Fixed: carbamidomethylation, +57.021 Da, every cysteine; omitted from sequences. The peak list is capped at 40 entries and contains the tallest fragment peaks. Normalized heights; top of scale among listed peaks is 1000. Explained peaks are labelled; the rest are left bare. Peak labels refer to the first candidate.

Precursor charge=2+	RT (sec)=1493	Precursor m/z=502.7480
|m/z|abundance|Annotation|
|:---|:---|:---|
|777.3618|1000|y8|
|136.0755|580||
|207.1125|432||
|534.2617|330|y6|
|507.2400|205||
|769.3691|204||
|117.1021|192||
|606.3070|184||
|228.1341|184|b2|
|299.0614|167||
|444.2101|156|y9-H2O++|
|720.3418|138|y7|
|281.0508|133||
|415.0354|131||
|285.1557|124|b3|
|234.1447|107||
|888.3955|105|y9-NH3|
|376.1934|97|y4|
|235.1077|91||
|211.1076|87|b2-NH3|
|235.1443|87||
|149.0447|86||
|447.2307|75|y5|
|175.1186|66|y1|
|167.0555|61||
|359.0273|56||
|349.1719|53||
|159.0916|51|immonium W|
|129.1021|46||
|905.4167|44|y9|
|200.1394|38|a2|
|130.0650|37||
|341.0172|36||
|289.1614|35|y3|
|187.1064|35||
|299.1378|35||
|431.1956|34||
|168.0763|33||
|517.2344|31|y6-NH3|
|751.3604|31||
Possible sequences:
  VQGWSASGGR (0.99)
Explained intensity: 46%; Bond coverage: 8 of 9; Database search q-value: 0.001; Observed mass: 1003.481 Da

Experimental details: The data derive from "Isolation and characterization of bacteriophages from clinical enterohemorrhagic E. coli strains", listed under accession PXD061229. Conditions of this sample: organism: Escherichia phage; strain: phi315; material: CsCl-purified phage particles; shiga toxin gene: absent. The protein sample was treated with trypsin for digestion. The instrument in this experiment was Orbitrap Fusion Lumos; ions were fragmented by HCD.